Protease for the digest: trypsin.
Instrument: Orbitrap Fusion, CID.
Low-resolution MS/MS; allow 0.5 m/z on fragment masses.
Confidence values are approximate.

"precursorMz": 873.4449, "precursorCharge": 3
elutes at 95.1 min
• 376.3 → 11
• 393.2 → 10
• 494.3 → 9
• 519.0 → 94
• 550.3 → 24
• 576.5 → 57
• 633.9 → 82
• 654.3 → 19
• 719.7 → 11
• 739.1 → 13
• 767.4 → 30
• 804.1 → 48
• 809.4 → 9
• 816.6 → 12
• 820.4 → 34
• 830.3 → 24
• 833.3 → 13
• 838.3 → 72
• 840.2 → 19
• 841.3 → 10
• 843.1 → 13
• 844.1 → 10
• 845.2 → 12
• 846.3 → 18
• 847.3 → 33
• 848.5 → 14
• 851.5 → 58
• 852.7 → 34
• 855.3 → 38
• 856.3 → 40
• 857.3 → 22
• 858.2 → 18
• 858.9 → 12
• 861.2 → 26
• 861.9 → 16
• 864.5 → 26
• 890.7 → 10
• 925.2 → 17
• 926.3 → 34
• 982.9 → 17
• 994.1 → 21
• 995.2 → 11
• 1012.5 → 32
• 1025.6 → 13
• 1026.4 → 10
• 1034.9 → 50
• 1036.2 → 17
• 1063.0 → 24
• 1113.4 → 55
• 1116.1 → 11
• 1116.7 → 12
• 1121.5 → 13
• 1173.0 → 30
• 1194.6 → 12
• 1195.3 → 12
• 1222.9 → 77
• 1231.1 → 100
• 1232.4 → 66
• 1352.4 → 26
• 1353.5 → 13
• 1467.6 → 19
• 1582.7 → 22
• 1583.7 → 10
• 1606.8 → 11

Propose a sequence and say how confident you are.
* [+229.1629]-YTC[+57.0215]LASSPAGDDDK[+229.1629]EYLVR (high, 99%)

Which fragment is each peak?
y4 = 550.3 | y6(2+) = 519.0 | y7(2+) = 576.5 | y8(2+) = 633.9 | y10(2+) = 719.7 | y12 = 1606.8 | y12(2+) = 804.1 | y13(2+) = 847.3 | y15(2+) = 926.3 | y16(2+) = 982.9 | y17(2+) = 1063.0 | y18(2+) = 1113.4 | b1 = 393.2 | b2 = 494.3 | b3 = 654.3 | b4 = 767.4 | b5 = 838.3 | b7 = 1012.5 | b12 = 1467.6 | b13 = 1582.7 | b15(2+) = 1034.9 | b16(2+) = 1116.7 | b17(2+) = 1173.0 | b18(2+) = 1222.9 | b5-18 = 820.4 | b13+i = 1583.7

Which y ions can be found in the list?
y4, y6, y7, y8, y10, y12, y13, y15, y16, y17 and y18.